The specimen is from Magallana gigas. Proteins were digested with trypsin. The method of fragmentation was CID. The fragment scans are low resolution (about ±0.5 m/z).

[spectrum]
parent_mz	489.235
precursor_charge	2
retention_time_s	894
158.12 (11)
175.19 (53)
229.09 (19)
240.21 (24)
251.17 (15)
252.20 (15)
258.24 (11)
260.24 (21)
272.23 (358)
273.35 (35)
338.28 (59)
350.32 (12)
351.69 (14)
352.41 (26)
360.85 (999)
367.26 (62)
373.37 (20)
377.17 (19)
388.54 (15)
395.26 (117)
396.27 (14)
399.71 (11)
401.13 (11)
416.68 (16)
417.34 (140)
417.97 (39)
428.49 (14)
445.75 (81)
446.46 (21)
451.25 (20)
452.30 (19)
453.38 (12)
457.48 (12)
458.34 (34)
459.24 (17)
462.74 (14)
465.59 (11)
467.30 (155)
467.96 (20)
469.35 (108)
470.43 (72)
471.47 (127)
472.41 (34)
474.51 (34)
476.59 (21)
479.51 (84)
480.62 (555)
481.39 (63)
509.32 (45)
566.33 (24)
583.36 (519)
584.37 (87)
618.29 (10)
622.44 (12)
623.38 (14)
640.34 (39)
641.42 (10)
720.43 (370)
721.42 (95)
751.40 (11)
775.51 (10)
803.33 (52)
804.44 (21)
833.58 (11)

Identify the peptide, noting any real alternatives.
SGIHNMYR 99%

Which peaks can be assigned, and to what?
175.19 → y1
240.21 → b3-18
338.28 → y2
360.85 → y5(2+)
367.26 → a4
395.26 → b4
396.27 → b4 isotope
417.34 → y6(2+)
445.75 → y7(2+)
469.35 → y3
480.62 → precursor-18(2+)
509.32 → b5
566.33 → y4-17
583.36 → y4
584.37 → y4 isotope
640.34 → b6
641.42 → b6 isotope
720.43 → y5
721.42 → y5 isotope
803.33 → b7
804.44 → b7 isotope

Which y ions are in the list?
y1, y2, y3, y4, y5, y6 and y7.

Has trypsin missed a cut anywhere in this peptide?
Count: 0.